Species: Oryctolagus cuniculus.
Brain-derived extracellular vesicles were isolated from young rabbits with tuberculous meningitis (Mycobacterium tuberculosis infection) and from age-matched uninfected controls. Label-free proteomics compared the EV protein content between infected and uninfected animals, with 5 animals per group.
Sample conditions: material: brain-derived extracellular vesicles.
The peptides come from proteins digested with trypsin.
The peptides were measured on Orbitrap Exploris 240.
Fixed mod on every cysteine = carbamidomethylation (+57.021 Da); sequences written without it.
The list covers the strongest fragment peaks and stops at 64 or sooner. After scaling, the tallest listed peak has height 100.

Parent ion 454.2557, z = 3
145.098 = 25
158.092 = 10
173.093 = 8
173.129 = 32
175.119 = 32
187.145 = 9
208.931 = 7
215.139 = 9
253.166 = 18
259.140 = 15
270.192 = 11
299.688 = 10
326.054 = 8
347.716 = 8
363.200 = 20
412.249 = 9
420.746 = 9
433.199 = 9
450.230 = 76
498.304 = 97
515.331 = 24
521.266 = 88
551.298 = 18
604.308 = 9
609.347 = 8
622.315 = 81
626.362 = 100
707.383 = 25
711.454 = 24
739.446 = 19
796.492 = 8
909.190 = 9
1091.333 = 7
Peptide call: LRLDQLTASSTR
Confidence: 99%
Not ruled out: none found
Modifications: none
Elemental formula: C56H101N19O20
Share of listed intensity explained: 79%
Residues the ladder does not order: L1-R2, L3-D4, S10-T11
Annotation: 175.12 (y1); 363.20 (y3); 450.23 (y4); 521.27 (y5); 622.32 (y6); 270.19 (b2); 498.30 (b4); 626.36 (b5); 739.45 (b6); 420.75 (b7^2); 158.09 (y1-NH3); 259.14 (y2-NH3); 433.20 (y4-NH3); 604.31 (y6-H2O); 253.17 (b2-NH3); 711.45 (a6); 145.10 (TA-CO internal); 173.09 (TA internal); 187.15 (LT-CO internal); 215.14 (LT internal)